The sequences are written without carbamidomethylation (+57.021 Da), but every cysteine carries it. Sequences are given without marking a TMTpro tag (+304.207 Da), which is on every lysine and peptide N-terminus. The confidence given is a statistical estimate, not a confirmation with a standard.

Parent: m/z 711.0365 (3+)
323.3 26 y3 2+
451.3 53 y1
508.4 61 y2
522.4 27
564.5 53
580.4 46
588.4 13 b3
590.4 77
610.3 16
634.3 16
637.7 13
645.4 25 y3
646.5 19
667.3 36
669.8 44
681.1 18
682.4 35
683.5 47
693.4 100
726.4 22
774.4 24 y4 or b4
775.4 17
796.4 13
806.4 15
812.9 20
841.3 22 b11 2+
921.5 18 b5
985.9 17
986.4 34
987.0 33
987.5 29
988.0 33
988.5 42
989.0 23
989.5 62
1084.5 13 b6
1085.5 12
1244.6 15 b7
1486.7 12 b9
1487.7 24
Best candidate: PGEWFYCLEHGK - 99%
Theoretical neutral mass: 2130.0854 Da
Precursor error: +1.1 ppm
Bond coverage: 7 of 11
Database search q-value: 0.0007
Protein: SPOR domain-containing protein (KY5_2265c, A0A291Q715)
Organism: Streptomyces formicae
Observed mass: 2130.088 Da

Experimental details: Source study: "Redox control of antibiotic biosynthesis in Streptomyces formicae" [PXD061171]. The sample analysed here came from Streptomyces formicae. Conditions of this sample: material: whole-cell biomass; medium: SFM agar; time: 5 days growth. Proteins were cut into peptides with trypsin. Tandem mass spectra were obtained on Orbitrap Eclipse by means of CID fragmentation. The fragment scans are low resolution (about ±0.5 m/z).